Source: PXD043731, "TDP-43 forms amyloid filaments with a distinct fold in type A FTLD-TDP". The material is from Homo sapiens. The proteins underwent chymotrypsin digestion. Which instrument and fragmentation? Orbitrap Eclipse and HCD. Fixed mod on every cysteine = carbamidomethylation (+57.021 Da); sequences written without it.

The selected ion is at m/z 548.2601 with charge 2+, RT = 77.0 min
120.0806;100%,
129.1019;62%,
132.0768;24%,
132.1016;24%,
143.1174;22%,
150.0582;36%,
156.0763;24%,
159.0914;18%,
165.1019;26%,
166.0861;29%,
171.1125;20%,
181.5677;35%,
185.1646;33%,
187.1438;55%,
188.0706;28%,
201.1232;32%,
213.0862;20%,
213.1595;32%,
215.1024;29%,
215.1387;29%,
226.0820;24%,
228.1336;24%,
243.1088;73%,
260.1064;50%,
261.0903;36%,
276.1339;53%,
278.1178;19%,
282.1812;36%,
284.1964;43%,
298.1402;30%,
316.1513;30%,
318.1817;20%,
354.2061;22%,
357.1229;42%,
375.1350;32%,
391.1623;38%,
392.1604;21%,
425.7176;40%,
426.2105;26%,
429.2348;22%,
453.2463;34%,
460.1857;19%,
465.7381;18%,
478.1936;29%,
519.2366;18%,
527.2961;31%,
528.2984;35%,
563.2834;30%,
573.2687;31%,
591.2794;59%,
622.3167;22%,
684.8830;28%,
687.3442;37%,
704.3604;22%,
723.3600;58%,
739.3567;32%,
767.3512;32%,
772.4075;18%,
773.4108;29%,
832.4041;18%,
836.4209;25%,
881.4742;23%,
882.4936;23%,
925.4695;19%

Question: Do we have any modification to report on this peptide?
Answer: Negative.

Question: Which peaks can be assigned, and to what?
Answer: 150.0582 y1; 278.1178 y2; 392.1604 y3; 276.1339 b2; 391.1623 b3; 478.1936 b4; 591.2794 b5; 704.3604 b6; 260.1064 y2-H2O; 261.0903 y2-NH3; 375.1350 y3-NH3; 460.1857 b4-H2O; 573.2687 b5-H2O; 687.3442 b6-NH3; 563.2834 a5; 298.1402 internal DSL-H2O; 316.1513 internal DSL; 429.2348 internal DSLI; 120.0806 imm. F

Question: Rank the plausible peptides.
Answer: FQDSLINQM 0.99